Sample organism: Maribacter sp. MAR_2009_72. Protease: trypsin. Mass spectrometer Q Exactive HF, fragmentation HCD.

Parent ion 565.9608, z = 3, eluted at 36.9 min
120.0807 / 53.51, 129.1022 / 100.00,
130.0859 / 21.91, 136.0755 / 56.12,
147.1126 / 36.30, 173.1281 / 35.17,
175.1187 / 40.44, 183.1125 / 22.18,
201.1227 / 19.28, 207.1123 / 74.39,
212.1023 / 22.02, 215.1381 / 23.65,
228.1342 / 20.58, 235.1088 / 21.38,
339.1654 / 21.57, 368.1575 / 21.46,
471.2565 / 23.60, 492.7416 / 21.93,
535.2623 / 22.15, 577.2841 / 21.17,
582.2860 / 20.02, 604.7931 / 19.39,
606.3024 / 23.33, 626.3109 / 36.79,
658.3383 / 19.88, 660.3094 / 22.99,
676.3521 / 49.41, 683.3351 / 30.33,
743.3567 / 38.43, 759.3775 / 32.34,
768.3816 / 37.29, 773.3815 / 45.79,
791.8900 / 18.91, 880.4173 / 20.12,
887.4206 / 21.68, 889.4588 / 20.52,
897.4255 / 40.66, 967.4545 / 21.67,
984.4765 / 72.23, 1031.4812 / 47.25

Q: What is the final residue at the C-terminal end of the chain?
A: K = lysine.

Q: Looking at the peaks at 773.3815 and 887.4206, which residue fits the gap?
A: Spacing 114.0391 -> asparagine (N), residue mass 114.0429.

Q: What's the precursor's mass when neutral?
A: The calculation (m/z − 1.00728) × 3 returns 1694.861 Da.

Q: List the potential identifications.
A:
1. LNDKIQPNFTNTYK, very strong

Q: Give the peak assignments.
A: 120.08: Imm-F, 129.10: y1-H2O, 130.09: y1-NH3, 136.08: Imm-Y, 147.11: y1, 228.13: b2, 471.26: b4, 492.74: y8++, 604.79: y10-NH3++, 626.31: y5, 773.38: y6, 791.89: y13++, 887.42: y7, 967.45: y8-NH3, 984.48: y8

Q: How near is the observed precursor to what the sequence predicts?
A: Compared with the calculated m/z (565.9615), the error amounts to -1.3 ppm.